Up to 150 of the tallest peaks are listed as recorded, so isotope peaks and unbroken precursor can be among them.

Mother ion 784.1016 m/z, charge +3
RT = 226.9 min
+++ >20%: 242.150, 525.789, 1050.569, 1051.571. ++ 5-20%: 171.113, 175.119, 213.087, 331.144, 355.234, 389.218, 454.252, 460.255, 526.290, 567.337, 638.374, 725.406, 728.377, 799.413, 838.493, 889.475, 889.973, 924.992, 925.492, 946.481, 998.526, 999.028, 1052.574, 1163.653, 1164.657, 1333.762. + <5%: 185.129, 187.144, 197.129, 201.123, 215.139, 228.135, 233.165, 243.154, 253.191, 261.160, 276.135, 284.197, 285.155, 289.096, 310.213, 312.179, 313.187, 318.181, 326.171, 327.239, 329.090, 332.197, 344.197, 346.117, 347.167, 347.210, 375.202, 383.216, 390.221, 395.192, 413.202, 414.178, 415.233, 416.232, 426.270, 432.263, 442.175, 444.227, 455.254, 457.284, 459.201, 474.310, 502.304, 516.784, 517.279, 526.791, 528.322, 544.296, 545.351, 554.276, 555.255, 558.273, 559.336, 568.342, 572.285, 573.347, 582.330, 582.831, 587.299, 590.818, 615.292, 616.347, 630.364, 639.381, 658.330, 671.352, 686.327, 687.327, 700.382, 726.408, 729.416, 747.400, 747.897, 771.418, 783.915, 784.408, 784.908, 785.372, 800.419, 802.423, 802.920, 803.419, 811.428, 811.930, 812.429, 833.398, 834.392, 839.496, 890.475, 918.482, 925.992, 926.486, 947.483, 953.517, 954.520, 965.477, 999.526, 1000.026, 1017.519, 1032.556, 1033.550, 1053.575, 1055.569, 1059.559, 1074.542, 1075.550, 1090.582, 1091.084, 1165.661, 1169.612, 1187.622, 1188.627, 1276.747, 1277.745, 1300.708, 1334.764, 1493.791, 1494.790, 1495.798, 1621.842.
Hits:
1. GIALFAGVQC[Carbamidomethyl]GLIPDLSAIAAHR 90%
Molecular formula: C105H172N30O29S | Mass error: +8.6 ppm | Intensity explained: 81% | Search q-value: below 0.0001 | Neutral mass: 2349.283 Da | Order not fixed by the main ion series: G1-I2
Peak identities:
b2: 171.113
y1: 175.119
internal IA: 185.129
internal LS: 201.123
internal PD: 213.087
internal VQ: 228.135
internal LF-CO: 233.165
b3: 242.150
b3 iso1: 243.154
internal LF: 261.160
internal FAG: 276.135
internal GLI: 284.197
internal GVQ: 285.155
internal QC[Carbamidomethyl]: 289.096
y2: 312.179
internal IPD: 326.171
a4: 327.239
internal C[Carbamidomethyl]GL: 331.144
internal ALF: 332.197
internal QC[Carbamidomethyl]G: 346.117
b4: 355.234
internal FAGV: 375.202
y3: 383.216
internal LFAG: 389.218
internal LFAG iso1: 390.221
internal PDLS: 413.202
internal C[Carbamidomethyl]GLI: 444.227
y4: 454.252
y4 iso1: 455.254
internal QC[Carbamidomethyl]GL: 459.201
a5: 474.310
b5: 502.304
y10-H2O 2+: 516.784
y10-NH3 2+: 517.279
y10 2+: 525.789
y10 2+ iso1: 526.290
y10 2+ iso2: 526.791
y5: 567.337
y5 iso1: 568.342
y11 2+: 582.330
y11 2+ iso1: 582.831
b7: 630.364
y6: 638.374
y6 iso1: 639.381
y7: 725.406
y7 iso1: 726.408
y14 2+: 747.400
y14 2+ iso1: 747.897
y15-H2O 2+: 802.423
y15-NH3 2+: 802.920
y15-NH3 2+ iso1: 803.419
y15 2+: 811.428
y15 2+ iso1: 811.930
y15 2+ iso2: 812.429
y8: 838.493
y8 iso1: 839.496
y17 2+: 889.475
y17 2+ iso1: 889.973
y17 2+ iso2: 890.475
y18 2+: 924.992
y18 2+ iso1: 925.492
y18 2+ iso2: 925.992
y18 2+ iso3: 926.486
y9: 953.517
y9 iso1: 954.520
y19 2+: 998.526
y19 2+ iso1: 999.028
y19 2+ iso2: 999.526
y19 2+ iso3: 1000.026
b10: 1017.519
y10-H2O: 1032.556
y10-NH3: 1033.550
y10: 1050.569
y10 iso1: 1051.571
y10 iso2: 1052.574
y10 iso3: 1053.575
b11: 1074.542
b11 iso1: 1075.550
y21 2+: 1090.582
y21 2+ iso1: 1091.084
y11: 1163.653
y11 iso1: 1164.657
y11 iso2: 1165.661
b12-H2O: 1169.612
b12: 1187.622
b12 iso1: 1188.627
y12: 1276.747
y12 iso1: 1277.745
b13: 1300.708
y13: 1333.762
y13 iso1: 1334.764
y14: 1493.791
y14 iso1: 1494.790
y14 iso2: 1495.798
y15: 1621.842

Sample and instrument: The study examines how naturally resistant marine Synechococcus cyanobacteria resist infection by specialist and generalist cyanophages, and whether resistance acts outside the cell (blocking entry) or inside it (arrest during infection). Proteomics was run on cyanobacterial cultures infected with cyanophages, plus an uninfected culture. The peptides result from digestion with trypsin. Note that the data were acquired on Q Exactive with HCD fragmentation.